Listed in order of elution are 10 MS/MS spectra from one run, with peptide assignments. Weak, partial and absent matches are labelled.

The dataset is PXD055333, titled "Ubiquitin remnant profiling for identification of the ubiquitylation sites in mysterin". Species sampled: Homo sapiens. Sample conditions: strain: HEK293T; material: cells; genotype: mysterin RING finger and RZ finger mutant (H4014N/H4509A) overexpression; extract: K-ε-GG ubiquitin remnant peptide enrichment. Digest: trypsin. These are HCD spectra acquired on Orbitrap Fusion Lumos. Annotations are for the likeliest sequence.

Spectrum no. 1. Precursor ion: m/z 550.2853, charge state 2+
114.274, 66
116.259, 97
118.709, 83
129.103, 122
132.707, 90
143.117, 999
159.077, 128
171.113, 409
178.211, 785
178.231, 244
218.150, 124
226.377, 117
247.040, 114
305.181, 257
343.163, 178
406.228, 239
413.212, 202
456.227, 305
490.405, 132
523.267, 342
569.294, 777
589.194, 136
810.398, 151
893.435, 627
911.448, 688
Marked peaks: no ion series assigned
Leading candidate: not identified

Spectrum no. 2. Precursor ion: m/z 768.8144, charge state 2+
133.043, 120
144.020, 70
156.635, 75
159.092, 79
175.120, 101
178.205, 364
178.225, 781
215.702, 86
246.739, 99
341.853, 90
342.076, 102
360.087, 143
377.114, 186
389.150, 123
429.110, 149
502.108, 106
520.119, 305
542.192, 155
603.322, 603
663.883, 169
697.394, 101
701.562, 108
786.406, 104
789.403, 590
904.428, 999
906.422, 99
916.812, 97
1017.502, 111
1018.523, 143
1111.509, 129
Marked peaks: no ion series assigned
Leading candidate: no reliable match

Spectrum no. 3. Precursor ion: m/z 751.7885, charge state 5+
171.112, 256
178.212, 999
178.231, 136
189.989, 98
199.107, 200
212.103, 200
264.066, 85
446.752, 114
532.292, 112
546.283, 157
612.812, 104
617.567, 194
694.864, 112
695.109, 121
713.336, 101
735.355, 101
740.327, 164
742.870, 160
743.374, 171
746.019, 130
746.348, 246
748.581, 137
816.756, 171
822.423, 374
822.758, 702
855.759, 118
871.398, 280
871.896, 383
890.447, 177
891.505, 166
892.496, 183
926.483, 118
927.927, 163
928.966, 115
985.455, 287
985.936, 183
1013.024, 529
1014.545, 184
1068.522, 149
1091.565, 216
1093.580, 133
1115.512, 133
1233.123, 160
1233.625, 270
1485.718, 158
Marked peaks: no ion series assigned
Leading candidate: not identified

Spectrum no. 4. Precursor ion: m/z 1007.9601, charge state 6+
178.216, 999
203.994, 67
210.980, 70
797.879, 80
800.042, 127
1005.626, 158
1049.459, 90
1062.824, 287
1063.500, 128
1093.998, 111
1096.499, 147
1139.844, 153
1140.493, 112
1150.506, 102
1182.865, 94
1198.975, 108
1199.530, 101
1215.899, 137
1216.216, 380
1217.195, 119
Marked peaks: no ion series assigned
Leading candidate: no reliable match

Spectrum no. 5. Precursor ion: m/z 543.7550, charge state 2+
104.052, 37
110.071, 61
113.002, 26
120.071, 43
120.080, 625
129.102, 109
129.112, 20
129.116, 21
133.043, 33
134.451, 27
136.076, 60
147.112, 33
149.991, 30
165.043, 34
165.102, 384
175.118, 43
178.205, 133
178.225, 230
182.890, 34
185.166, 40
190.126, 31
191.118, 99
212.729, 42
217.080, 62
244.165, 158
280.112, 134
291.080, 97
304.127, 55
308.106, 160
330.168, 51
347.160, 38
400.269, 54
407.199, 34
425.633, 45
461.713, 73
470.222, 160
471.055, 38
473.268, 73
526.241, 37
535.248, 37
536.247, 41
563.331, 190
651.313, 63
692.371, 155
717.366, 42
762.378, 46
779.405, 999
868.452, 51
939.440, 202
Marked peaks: no ion series assigned
Leading candidate: no confident match

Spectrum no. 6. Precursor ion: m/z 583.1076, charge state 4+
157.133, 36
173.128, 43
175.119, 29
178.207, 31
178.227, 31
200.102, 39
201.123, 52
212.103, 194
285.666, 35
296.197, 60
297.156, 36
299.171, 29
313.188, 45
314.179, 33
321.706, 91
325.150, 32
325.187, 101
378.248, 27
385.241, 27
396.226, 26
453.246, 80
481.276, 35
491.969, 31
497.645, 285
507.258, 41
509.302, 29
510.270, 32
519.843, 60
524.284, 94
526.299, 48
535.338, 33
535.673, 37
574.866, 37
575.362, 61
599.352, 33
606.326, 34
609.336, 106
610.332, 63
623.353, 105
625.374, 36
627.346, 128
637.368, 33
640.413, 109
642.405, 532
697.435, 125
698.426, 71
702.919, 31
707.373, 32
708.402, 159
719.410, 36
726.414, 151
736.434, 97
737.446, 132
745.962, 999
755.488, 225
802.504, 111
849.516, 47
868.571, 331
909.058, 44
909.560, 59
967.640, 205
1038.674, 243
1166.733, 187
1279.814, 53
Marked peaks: no ion series assigned
Leading candidate: no reliable match

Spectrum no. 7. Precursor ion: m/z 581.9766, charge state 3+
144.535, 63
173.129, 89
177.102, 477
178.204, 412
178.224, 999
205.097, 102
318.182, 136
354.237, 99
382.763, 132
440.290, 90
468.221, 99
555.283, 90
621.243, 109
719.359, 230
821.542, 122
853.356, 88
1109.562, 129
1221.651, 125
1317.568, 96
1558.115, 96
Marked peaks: no ion series assigned
Leading candidate: no confident match

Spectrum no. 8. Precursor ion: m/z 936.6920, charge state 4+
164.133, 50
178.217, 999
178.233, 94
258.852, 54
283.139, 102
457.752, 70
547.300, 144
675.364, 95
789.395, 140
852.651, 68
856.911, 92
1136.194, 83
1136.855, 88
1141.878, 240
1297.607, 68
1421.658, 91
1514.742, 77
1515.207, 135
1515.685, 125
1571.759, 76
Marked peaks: no ion series assigned
Leading candidate: not identified

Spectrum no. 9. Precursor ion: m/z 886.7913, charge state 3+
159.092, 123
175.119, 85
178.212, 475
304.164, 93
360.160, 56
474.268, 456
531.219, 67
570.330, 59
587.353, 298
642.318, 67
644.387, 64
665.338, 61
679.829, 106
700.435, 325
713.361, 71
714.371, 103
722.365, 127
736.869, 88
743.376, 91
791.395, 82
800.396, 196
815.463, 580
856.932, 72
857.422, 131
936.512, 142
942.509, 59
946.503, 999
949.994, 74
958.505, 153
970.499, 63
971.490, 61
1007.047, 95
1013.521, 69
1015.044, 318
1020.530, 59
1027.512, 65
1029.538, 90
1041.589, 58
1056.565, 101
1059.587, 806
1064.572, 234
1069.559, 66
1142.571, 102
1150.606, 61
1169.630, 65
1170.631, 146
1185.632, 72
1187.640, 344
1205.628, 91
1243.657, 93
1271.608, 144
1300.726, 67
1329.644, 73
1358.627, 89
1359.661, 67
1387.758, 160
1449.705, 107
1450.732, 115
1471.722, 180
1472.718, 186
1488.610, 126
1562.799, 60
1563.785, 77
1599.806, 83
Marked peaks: no ion series assigned
Leading candidate: not identified

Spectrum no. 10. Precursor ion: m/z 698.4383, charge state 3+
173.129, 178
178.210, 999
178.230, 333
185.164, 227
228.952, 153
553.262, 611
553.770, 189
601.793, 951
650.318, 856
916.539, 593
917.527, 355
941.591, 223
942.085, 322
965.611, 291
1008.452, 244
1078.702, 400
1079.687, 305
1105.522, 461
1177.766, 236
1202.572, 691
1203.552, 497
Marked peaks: 185.164 [a2], 916.539 [y8], 965.611 [b9], 1078.702 [b10], 1177.766 [b11]
Leading candidate: VLSSIRVPIIVPIMMLAIK, probability 0.60